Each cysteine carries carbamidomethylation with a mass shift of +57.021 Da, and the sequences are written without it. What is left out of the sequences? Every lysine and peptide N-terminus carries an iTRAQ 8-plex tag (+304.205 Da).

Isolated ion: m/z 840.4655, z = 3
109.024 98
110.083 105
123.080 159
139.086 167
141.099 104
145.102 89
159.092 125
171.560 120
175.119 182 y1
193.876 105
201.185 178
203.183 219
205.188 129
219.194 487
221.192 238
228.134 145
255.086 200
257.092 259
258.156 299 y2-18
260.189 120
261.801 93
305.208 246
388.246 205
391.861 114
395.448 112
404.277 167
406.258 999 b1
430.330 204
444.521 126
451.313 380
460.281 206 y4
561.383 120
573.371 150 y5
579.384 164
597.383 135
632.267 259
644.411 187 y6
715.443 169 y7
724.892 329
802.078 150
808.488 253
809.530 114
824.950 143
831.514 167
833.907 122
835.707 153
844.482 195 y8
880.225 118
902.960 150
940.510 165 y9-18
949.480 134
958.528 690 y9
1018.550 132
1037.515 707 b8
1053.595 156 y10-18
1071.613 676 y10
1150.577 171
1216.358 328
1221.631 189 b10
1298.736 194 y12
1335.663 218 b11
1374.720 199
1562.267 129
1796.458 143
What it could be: {"TPGFSGADLANLLNEAAILATR": "99%"}
Precursor mass error: +1.9 ppm; Explained intensity: 39%; Bond coverage: 12 of 21; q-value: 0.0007; Protein: ATP-dependent zinc metalloprotease FtsH (ftsH, A0A6B9XNC3); Protein's organism: Phaeodactylum tricornutum; Neutral mass: 2518.375 Da; Residues the ladder does not order: P2-D8, L9-A10, L19-T21

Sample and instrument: Organism(s): Phaeodactylum tricornutum. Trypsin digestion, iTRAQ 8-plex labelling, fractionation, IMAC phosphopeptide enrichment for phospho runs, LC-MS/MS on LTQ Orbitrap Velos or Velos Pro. The digesting enzyme was trypsin. Instrument = LTQ Orbitrap Velos.